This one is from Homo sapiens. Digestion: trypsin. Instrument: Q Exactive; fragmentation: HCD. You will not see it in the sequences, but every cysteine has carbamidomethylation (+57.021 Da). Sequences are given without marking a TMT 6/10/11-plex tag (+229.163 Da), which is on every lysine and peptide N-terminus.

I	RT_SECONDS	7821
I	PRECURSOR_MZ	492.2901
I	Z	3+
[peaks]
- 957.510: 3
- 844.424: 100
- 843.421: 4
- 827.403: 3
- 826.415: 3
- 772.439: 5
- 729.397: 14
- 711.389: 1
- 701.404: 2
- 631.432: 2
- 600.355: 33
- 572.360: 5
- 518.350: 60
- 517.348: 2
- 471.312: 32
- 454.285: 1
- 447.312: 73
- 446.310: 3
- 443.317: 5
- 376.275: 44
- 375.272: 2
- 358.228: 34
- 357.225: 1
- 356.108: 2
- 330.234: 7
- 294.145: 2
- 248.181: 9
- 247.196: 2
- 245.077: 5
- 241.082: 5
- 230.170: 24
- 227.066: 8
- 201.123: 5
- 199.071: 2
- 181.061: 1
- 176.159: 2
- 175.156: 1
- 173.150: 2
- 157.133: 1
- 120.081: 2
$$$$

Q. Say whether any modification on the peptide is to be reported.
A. No, nothing to report.

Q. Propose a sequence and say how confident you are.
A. QLEEDIAAK (confident, 99%)

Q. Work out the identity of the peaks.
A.
227.07  internal-ED-H2O
230.17  tag ion
245.08  internal-ED
330.23  a1+
358.23  b1+
376.28  y1+
443.32  a2+
447.31  y2+
454.29  b2-NH3+
471.31  b2+
518.35  y3+
572.36  a3+
600.36  b3+
631.43  y4+
701.40  a4+
711.39  b4-H2O+
729.40  b4+
826.42  b5-H2O+
827.40  b5-NH3+
844.42  b5+
957.51  b6+

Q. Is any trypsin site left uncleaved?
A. There are none.

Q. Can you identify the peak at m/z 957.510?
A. m/z 957.510 is due to b6+, that is, the first 6 residues (QLEEDI), charge 1+.

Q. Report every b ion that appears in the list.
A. b1, b2, b3, b4, b5 and b6.